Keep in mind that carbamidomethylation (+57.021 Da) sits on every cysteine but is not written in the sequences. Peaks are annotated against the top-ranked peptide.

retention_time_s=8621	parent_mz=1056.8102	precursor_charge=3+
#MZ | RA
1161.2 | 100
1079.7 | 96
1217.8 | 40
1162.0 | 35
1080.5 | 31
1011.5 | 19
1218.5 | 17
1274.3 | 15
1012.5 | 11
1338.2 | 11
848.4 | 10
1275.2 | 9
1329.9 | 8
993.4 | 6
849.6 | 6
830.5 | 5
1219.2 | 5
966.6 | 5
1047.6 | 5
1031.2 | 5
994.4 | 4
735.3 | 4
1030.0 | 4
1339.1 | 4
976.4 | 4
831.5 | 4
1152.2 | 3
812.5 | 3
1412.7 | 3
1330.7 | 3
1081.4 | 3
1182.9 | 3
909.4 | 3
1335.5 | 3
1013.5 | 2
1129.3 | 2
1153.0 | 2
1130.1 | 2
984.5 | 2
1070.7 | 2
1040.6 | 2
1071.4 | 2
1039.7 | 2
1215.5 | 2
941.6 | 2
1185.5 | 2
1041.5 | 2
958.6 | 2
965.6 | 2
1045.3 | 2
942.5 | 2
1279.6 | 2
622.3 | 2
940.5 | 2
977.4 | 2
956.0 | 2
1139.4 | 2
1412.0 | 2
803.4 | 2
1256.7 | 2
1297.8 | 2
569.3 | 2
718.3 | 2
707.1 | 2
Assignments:
| m/z | ion |
|---|---|
| 1161.2 | y(19)++ |
| 1079.7 | y(18)++ |
| 1217.8 | y(20)++ |
| 1011.5 | b(9) |
| 1274.3 | y(21)++ |
| 1012.5 | b(9) M+1 |
| 1338.2 | y(22)++ |
| 848.4 | b(8) |
| 849.6 | b(8) M+1 |
| 966.6 | y(16)++ |
| 1031.2 | y(17)++ |
| 735.3 | b(7) |
| 1335.5 | b(12)-NH3 |
Best candidate: GDSSFQLLYPEDM[Oxidation]EENDLEEATHIIEK, 0.90
Modified residues: oxidation on M13
Calculated mass: 3167.4129 Da
Mass error: -1.3 ppm
Explained intensity: 59%
Backbone bonds with an ion: 7 of 26
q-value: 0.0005
Protein: Small ribosomal subunit protein mS31 (A0A8W8JDX6)
Species: Magallana gigas
Precursor neutral mass: 3167.409 Da
Order not fixed by the main ion series: G1-F5, D12-K27

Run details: The sample under study is from Magallana gigas. Conditions of this sample: material: gill mitochondria; extract: phosphoprotein-enriched mitochondrial proteins. Enzyme used for proteolysis: trypsin. Fragmentation was carried out by CID. The fragment scans are low resolution (about ±0.5 m/z).